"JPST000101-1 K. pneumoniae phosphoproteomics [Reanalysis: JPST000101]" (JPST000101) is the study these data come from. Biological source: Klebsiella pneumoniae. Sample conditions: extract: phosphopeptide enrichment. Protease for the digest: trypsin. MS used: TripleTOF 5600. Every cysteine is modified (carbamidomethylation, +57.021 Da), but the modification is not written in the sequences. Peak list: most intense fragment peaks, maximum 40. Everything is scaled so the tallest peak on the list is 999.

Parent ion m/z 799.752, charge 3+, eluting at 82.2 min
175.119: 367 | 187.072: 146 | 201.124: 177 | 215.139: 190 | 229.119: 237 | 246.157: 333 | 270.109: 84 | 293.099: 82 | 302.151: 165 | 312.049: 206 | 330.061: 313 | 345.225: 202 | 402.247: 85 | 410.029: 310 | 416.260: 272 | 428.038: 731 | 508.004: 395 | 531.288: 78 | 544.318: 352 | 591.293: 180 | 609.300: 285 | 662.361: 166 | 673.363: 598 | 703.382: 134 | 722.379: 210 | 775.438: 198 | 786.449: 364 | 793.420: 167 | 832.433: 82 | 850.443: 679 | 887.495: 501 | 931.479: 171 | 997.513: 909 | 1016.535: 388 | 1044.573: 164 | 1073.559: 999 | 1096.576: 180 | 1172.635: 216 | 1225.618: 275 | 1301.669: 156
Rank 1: N(deam)GVHTVLAGFVEVGETLEQAVAR
Est. probability: 95%
Next best: -
PTMs: deamidation on N1 | Intensity explained: 72% | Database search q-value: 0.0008 | Organism: Klebsiella pneumoniae
Matched peaks: 1073.559 [y10+], 997.513 [b10+], 850.443 [b9+], 673.363 [y6+], 887.495 [y8+], 1016.535 [y9+], 175.119 [y1+], 786.449 [y7+], 544.318 [y5+], 246.157 [y2+], 609.300 [b6+], 1225.618 [b12+], 416.260 [y4+], 229.119 [internal VE], 1172.635 [y11+], 722.379 [b7+], 345.225 [y3+], 215.139 [internal TL], 591.293 [b6-H2O+], 1096.576 [b11+], 201.124 [internal TV], 793.420 [b8+], 1301.669 [y12+], 187.072 [internal GE], 832.433 [b9-H2O+]